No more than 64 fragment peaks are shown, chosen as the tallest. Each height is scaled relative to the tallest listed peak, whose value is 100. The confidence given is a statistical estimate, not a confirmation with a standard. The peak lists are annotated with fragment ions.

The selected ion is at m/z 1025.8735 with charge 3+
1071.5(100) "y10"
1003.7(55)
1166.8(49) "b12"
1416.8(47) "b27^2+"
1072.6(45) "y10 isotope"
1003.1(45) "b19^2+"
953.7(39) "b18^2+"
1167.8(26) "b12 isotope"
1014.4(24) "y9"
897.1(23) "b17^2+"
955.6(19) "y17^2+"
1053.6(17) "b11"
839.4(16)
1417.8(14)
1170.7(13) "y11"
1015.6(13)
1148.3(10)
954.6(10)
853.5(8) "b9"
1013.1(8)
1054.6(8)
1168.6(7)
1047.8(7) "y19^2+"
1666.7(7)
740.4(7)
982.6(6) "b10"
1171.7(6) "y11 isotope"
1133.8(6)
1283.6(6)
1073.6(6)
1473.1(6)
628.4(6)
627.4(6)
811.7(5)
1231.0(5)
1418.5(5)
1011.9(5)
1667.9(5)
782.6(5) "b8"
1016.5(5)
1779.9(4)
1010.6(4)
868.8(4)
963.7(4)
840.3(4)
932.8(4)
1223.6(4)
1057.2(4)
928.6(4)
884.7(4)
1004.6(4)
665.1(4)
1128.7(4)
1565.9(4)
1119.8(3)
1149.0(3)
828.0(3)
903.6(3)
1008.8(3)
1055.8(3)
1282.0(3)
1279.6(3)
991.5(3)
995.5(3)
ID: VAVLQGDVAEALPDWEVIVGPTEAMQIPK - high
Modifications: none
Formula: C139H223N33O43S
Bonds covered: 10 of 28
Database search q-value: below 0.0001
Precursor neutral mass: 3074.599 Da
Stretches of unproven order: V1-V8, P13-V17, P21-I27, P28-K29

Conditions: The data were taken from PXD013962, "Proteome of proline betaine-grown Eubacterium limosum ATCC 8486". Sample organism: Eubacterium limosum. Sample conditions: strain: ATCC 8486; material: cells; medium: defined medium with 50 mM proline betaine; treatment: growth substrate proline betaine. The protease here was trypsin. The experiment used Orbitrap Fusion as its mass spectrometer. Fragment masses are of low resolution, good to about 0.5 m/z.